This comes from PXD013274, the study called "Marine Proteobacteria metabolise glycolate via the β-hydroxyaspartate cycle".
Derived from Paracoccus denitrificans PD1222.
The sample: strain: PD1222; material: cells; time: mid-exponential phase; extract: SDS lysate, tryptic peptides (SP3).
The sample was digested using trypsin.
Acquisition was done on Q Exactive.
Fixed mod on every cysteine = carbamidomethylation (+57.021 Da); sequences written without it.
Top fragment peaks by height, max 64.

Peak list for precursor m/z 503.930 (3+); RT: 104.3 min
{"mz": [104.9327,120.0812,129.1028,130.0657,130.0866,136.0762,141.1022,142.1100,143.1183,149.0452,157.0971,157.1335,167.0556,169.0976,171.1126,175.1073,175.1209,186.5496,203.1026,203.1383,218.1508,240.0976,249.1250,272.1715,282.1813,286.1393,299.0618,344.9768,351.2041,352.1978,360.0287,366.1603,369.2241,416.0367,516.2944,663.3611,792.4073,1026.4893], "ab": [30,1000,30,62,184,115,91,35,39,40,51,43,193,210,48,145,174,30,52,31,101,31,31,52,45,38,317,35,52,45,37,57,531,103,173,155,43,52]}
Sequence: TTPAISFEFFPPR
Probability: 0.99
PTMs: none
Molecular formula: C73H104N16O19
Calculated mass: 1508.7664 Da
Backbone bonds with an ion: 7 of 12
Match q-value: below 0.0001
Measured neutral mass: 1508.768 Da
Ions assigned: 120.08 is F immonium, 141.10 is int. PA-CO, 169.10 is int. PA, 175.11 is a2, 175.12 is y1, 203.10 is b2, 272.17 is y2, 282.18 is int. PAI, 352.20 is y3-NH3, 369.22 is y3, 516.29 is y4, 663.36 is y5, 792.41 is y6